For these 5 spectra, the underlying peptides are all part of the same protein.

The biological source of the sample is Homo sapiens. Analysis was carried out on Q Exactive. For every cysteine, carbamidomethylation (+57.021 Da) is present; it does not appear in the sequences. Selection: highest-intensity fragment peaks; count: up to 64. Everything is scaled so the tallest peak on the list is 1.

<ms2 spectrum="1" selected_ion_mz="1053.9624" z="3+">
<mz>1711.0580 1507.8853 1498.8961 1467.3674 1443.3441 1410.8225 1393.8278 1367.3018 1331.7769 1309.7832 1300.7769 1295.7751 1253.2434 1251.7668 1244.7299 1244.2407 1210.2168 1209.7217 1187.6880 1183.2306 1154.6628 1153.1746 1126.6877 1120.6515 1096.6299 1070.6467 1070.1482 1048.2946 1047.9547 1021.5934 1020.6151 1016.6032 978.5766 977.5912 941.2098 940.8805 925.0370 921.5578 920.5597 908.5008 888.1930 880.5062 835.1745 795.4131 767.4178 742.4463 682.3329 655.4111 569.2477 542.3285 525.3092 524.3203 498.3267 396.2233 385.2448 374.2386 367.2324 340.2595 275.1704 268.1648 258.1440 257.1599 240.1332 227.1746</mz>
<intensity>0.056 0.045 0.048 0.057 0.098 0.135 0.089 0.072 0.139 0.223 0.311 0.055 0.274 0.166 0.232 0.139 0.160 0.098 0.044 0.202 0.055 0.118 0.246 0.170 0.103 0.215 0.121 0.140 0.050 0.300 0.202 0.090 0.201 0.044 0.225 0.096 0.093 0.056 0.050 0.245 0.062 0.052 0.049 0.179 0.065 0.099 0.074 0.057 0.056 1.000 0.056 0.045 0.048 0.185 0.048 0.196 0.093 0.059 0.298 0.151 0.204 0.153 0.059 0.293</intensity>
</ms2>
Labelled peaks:
275.1704  y2
374.2386  y3
542.3285  y5
655.4111  y6
742.4463  y7
920.5597  y17²⁺
1020.6151  y19²⁺
1070.1482  y20²⁺
1126.6877  y21²⁺
1183.2306  y22²⁺
1251.7668  y23²⁺
1331.7769  y24²⁺
1367.3018  y25²⁺
1410.8225  y26²⁺
940.8805  y26³⁺
1467.3674  y27²⁺
978.5766  y27³⁺
227.1746  b2
340.2595  b3
498.3267  b5
795.4131  b7
908.5008  b8
1021.5934  b9
1120.6515  b10
925.0370  b17²⁺
1096.6299  b20²⁺
1153.1746  b21²⁺
1209.7217  b22²⁺
1253.2434  b23²⁺
1309.7832  b24²⁺
1393.8278  b26²⁺
1443.3441  b27²⁺
257.1599  y2-H2O
258.1440  y2-NH3
525.3092  y5-NH3
1244.2407  b23-H2O²⁺
1244.7299  b23-NH3²⁺
1300.7769  b24-H2O²⁺
1498.8961  b28-NH3²⁺
767.4178  a7
880.5062  a8
1047.9547  parent-H2O³⁺
1048.2946  parent-NH3³⁺
268.1648  internal PAV
385.2448  internal LLSA
396.2233  internal PAVQ
941.2098  y26³⁺ 13C
1070.6467  y20²⁺ 13C
1210.2168  b22²⁺ 13C
Leading candidate: LLLSACHLLVSLATTVRPVFLISIPAVQK
Chance of being right: 99%

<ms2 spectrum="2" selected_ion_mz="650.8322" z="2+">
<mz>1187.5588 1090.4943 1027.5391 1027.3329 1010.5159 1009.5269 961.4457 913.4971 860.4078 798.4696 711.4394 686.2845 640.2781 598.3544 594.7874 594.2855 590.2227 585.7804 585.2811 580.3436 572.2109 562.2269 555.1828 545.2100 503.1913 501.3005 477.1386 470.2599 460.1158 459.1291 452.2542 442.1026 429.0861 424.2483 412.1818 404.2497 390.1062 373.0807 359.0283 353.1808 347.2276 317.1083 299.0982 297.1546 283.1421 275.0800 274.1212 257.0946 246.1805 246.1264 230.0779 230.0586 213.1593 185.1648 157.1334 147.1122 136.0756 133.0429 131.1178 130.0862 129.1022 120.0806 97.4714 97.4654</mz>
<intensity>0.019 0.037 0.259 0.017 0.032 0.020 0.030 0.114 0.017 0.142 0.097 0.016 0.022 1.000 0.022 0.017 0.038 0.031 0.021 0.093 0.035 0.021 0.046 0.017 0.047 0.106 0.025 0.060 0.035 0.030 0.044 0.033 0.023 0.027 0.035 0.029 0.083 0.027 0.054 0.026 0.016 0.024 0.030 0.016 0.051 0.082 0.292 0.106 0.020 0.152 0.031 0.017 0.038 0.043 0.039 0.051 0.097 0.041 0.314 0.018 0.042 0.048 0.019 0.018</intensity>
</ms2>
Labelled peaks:
147.1122  y1
246.1805  y2
347.2276  y3
404.2497  y4
501.3005  y5
598.3544  y6
711.4394  y7
798.4696  y8
913.4971  y9
1027.5391  y10
1187.5588  y11
594.2855  y11²⁺
274.1212  b2
503.1913  b4
590.2227  b5
129.1022  y1-H2O
130.0862  y1-NH3
580.3436  y6-H2O
1009.5269  y10-H2O
1010.5159  y10-NH3
585.2811  y11-H2O²⁺
585.7804  y11-NH3²⁺
572.2109  b5-H2O
686.2845  b6-NH3
246.1264  a2
562.2269  a5
230.0779  internal ND
275.0800  internal CN
299.0982  internal NDS-H2O
317.1083  internal NDS
353.1808  internal PPGT
390.1062  internal CND
452.2542  internal PPGTV
477.1386  internal CNDS
133.0429  imm. C(cam)
594.7874  y11²⁺ 13C
Leading candidate: LCNDSLPPGTVK
Chance of being right: 99%

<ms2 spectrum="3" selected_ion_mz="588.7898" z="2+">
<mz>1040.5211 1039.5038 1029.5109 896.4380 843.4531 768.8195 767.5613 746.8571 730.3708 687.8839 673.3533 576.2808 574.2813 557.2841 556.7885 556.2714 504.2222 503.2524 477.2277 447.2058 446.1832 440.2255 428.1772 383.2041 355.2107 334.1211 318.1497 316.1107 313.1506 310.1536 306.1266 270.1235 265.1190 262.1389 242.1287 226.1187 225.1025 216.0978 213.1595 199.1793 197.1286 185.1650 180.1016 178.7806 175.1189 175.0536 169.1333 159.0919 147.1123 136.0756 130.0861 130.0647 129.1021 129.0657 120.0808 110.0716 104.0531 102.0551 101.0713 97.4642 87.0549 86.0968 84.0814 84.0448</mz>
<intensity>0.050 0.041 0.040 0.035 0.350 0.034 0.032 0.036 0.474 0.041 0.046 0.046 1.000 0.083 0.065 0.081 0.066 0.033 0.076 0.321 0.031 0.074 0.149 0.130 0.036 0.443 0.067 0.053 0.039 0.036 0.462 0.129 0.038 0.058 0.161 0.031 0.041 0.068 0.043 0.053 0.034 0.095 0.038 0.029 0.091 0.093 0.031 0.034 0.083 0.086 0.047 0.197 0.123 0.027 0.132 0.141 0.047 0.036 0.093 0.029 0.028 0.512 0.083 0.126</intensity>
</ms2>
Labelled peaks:
147.1123  y1
262.1389  y2
477.2277  y4
574.2813  y5
673.3533  y6
730.3708  y7
843.4531  y8
334.1211  b2
447.2058  b3
504.2222  b4
129.1021  y1-H2O
130.0861  y1-NH3
556.2714  y5-H2O
270.1235  b2-CH4SO
316.1107  b2-H2O
383.2041  b3-CH4SO
440.2255  b4-CH4SO
306.1266  a2
556.7885  parent-CH4SO²⁺
169.1333  internal VP-CO
197.1286  internal VP
216.0978  internal SQ
313.1506  internal PSQ
428.1772  internal PSQD
84.0448  imm. Q-NH3
84.0814  imm. K-NH3
86.0968  imm. L/I
101.0713  imm. Q
104.0531  imm. M
159.0919  imm. W
557.2841  parent-CH4SO²⁺ 13C
Leading candidate: M(ox)WLGVPSQDK
Chance of being right: 99%

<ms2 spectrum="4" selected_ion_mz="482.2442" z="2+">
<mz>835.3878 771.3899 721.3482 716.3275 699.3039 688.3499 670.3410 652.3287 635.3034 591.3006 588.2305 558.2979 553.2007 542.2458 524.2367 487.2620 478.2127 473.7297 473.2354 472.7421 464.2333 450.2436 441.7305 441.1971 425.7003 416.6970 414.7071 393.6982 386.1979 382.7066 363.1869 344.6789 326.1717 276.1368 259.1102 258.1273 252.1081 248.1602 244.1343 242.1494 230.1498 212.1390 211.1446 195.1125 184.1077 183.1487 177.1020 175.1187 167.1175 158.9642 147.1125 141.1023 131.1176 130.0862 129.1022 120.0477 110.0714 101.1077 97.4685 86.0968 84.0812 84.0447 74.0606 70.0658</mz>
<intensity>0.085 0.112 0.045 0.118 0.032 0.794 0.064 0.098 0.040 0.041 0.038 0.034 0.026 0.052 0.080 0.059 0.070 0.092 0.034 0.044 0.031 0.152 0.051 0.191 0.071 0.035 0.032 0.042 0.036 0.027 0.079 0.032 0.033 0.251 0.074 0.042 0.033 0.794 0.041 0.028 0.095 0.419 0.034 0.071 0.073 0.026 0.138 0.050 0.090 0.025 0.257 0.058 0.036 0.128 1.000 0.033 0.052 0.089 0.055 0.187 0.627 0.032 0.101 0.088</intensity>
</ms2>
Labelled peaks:
147.1125  y1
248.1602  y2
363.1869  y3
478.2127  y4
591.3006  y5
688.3499  y6
344.6789  y6²⁺
835.3878  y7
276.1368  b2
716.3275  b6
129.1022  y1-H2O
130.0862  y1-NH3
230.1498  y2-H2O
670.3410  y6-H2O
771.3899  y7-CH4SO
212.1390  b2-CH4SO
258.1273  b2-H2O
259.1102  b2-NH3
652.3287  b6-CH4SO
699.3039  b6-NH3
101.1077  a1
450.2436  parent-CH4SO²⁺
473.2354  parent-H2O²⁺
473.7297  parent-NH3²⁺
183.1487  internal PL-CO
211.1446  internal PL
326.1717  internal PLD
441.1971  internal PLDD
542.2458  internal PLDDT
70.0658  imm. P
74.0606  imm. T
84.0812  imm. K-NH3
86.0968  imm. L/I
Leading candidate: KM(ox)PLDDTK
Chance of being right: 99%

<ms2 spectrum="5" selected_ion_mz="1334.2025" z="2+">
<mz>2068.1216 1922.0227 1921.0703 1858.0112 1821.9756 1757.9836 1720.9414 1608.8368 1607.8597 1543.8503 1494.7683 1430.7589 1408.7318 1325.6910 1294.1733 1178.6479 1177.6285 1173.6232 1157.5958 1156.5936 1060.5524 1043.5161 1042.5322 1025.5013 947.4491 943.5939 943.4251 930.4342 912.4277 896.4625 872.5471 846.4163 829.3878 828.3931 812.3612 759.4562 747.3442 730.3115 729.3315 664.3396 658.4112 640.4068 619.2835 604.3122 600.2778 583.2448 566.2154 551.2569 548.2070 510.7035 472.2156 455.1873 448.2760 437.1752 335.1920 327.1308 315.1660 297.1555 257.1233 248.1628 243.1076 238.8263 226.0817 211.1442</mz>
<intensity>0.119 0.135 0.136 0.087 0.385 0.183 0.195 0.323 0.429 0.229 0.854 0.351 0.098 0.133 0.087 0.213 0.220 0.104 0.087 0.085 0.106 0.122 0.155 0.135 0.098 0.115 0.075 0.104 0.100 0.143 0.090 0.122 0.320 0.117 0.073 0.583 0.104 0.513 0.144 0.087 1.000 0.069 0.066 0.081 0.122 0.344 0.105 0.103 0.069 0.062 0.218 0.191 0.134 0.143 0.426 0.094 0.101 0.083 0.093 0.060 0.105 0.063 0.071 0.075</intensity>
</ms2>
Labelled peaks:
248.1628  y2
335.1920  y3
448.2760  y4
658.4112  y6
759.4562  y7
872.5471  y8
943.5939  y9
1494.7683  y14
1607.8597  y15
1720.9414  y16
1821.9756  y17
1921.0703  y18
2068.1216  y19
243.1076  b2
472.2156  b4
600.2778  b5
747.3442  b6
846.4163  b7
947.4491  b8
1060.5524  b9
1173.6232  b10
640.4068  y6-H2O
1430.7589  y14-CH4SO
1543.8503  y15-CH4SO
1757.9836  y17-CH4SO
226.0817  b2-NH3
327.1308  b3-NH3
455.1873  b4-NH3
583.2448  b5-NH3
729.3315  b6-H2O
730.3115  b6-NH3
828.3931  b7-H2O
829.3878  b7-NH3
930.4342  b8-NH3
1042.5322  b9-H2O
1043.5161  b9-NH3
1156.5936  b10-NH3
1325.6910  parent-NH3²⁺
211.1442  internal PL
257.1233  internal QQ
437.1752  internal STTM(ox)
1157.5958  b10-NH3 13C
1608.8368  y15 13C
Leading candidate: QNTQQFVTLISTTM(ox)DAITPLISTK
Chance of being right: 99%

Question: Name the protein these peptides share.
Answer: Exportin-6 (XPO6, Q96QU8).

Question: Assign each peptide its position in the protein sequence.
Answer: MWLGVPSQDK (75-84), QNTQQFVTLISTTMDAITPLISTK (645-668), LLLSACHLLVSLATTVRPVFLISIPAVQK (673-701), KMPLDDTK (775-782), LCNDSLPPGTVK (1113-1124).

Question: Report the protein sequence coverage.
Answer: Together they cover 83 out of 1125 residues (7%).